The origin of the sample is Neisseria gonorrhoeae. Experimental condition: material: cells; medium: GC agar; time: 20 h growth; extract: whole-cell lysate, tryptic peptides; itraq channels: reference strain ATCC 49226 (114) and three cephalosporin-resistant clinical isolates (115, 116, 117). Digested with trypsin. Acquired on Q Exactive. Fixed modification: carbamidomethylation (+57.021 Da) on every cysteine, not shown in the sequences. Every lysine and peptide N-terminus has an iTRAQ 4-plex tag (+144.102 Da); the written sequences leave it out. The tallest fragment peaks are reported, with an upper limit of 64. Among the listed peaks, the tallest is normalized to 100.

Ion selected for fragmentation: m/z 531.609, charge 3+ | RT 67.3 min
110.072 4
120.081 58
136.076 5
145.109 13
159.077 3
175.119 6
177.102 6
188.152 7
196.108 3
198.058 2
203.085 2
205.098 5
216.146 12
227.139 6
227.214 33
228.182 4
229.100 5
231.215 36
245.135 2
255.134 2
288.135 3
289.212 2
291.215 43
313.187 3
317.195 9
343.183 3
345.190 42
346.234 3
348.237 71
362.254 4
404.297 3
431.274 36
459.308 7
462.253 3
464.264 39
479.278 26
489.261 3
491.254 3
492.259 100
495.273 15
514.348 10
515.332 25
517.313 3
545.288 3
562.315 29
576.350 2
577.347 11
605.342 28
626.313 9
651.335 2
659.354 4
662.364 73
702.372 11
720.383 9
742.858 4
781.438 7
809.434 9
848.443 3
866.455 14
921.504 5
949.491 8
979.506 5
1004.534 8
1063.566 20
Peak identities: y1 +K 291.215; y2 +G 348.237; y3 +M 479.278; y4 +M[+15.9949] 626.313; b1 +A 216.146; b2 +E 345.190; b3 +F 492.259; b4 +I 605.342; b5 +G 662.364; b6 +F 809.434; b7 +G 866.455; y3-NH3 462.253; y4-CH4SO 562.315; y6-CH4SO 720.383; b7-H2O 848.443; b8-H2O 949.491; a1 188.152; a2 317.195; a3 464.264; a4 577.347; a6 781.438; internal GT 159.077; internal GF-CO 177.102; internal GF 205.098; Imm-F 120.081; cleaved tag 145.109
Peptide call: AEFIGFGTM[+15.9949]MGK (90%); or AEFIGFGTMM[+15.9949]GK (10%)
The fragments leave the site open.
Modifications: oxidation on M9
Molecular formula: C66[13C]6H113N15[15N]2O19S2
Calculated monoisotopic mass: 1591.7982 Da
Matched intensity: 68%
Bond coverage: 11 of 11
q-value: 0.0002
From protein: Arginine--tRNA ligase (argS, Q5F835)
Protein positions: 363-374
Species: Neisseria gonorrhoeae
Stretches of unproven order: none